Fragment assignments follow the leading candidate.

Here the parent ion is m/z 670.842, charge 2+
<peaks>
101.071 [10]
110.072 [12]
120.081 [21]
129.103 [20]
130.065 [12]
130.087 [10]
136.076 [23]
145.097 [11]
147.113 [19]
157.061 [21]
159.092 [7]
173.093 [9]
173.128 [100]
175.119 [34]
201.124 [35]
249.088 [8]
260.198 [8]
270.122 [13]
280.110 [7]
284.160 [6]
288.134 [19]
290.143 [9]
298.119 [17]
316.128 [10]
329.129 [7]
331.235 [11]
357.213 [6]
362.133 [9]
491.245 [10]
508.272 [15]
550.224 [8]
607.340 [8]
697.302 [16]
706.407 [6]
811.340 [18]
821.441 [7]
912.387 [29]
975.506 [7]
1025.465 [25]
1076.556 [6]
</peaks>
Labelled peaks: y1 +K (147.113), b2 +TV (201.124), y1-H2O (129.103), y1-NH3 (130.087), b3-H2O (284.160), a2 (173.128), immonium Y (136.076)
First choice: TVTPAM(diox)VEGIYK
Match probability: 0.35
Other contenders: something unlisted (confidence 0.65)

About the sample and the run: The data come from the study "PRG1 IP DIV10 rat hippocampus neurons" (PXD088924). Sample organism: Rattus norvegicus. Experimental condition: material: primary hippocampal neurons, immunoprecipitate; time: 10 days in vitro. Digestion enzyme: trypsin. The spectra were recorded on Q Exactive HF-X. Multiply charged fragments may be listed at their singly charged m/z, since the data were charge-deconvoluted.